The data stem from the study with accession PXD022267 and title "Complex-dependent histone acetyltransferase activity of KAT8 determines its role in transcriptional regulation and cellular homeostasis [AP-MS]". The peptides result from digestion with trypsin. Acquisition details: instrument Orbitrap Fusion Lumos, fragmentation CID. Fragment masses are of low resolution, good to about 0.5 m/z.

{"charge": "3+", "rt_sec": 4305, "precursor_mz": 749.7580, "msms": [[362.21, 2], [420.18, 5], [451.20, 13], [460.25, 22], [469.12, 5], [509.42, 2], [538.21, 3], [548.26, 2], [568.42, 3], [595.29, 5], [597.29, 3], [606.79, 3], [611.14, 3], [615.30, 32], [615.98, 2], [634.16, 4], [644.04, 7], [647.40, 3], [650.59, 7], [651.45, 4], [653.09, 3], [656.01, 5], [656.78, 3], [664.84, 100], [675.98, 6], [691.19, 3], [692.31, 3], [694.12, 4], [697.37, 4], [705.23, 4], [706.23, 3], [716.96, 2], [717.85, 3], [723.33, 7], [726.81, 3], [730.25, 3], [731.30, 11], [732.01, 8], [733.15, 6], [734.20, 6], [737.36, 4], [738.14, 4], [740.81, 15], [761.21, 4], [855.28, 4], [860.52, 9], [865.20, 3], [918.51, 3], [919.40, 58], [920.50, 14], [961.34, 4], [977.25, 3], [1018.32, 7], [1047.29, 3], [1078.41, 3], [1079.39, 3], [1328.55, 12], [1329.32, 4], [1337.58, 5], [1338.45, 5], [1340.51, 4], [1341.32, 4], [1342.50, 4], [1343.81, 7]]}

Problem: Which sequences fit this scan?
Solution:
1) [TMTpro]-AEAANVTGPGGVPVQGSK[TMTpro] (prob. 0.99)

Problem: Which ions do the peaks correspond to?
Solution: 451.20 -> y1 +K[TMTpro]; 538.21 -> y2 +S; 595.29 -> y3 +G; 723.33 -> y4 +Q; 919.40 -> y6 +PV; 460.25 -> y6++; 761.21 -> b5; 860.52 -> b6 +V; 961.34 -> b7 +T; 1328.55 -> b12; 664.84 -> b12++; 548.26 -> a3; 615.30 -> y10++ or b11++; 920.50 -> y6 M+1